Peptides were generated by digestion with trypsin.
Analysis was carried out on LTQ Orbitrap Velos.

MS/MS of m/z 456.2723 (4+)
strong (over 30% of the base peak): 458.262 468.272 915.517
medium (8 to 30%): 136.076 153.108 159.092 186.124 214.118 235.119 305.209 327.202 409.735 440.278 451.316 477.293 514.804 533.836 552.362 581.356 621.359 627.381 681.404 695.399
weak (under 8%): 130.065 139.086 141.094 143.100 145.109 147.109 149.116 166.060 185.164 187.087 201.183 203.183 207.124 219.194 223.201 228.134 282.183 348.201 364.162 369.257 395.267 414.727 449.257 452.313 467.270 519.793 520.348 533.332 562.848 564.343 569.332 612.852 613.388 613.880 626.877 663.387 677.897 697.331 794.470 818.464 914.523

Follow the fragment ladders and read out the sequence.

Converting the precursor at m/z 456.2723 (4+) to neutral mass gives 1821.060 Da.

y series, reading in from the C-terminus, initial value water plus a proton (19.018):
y1 451.316: +432.298 = K(+304.21)
y2 552.362: +101.046 = T
y3 681.404: +129.042 = E
y4 818.464: +137.060 = H
y5 915.517: +97.053 = P
What remains between the final y ion and the whole peptide (MH+)? 906.55 = residues not identified by this step

The b series goes from the N-terminus, and its starting value is a proton (1.007):
b1 468.272: +467.265 = Y with the terminal +304.21
b2 581.356: +113.084 = L/I
b3 695.399: +114.043 = N
b4 794.470: +99.071 = V

Between the cleavages of b 794.470 and y 915.517, by the precursor mass: 113.09 = L/I

Answer: the peptide is [+304.2054]-YINVIPHETK[+304.2054], with calculated mass 1821.061 Da. These steps cannot tell L from I.

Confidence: 0.99
Annotation: {"immonium Y": 136.076, "int NV-CO": 186.124, "int PH-CO": 207.124, "int NV": 214.118, "int IN": 228.134, "int PH": 235.119, "whole tag": 305.209, "int INV": 327.202, "int IPH": 348.201, "int PHE": 364.162, "y4 2+": 409.735, "a1": 440.278, "y5-H2O 2+": 449.257, "y1": 451.316, "y5 2+": 458.262, "b1": 468.272, "y6 2+": 514.804, "y2": 552.362, "y7 2+": 564.343, "b2": 581.356, "y8-NH3 2+": 612.852, "y8 2+": 621.359, "y9 2+": 677.897, "y3": 681.404, "b3": 695.399, "b4": 794.470, "y4": 818.464, "y5": 915.517}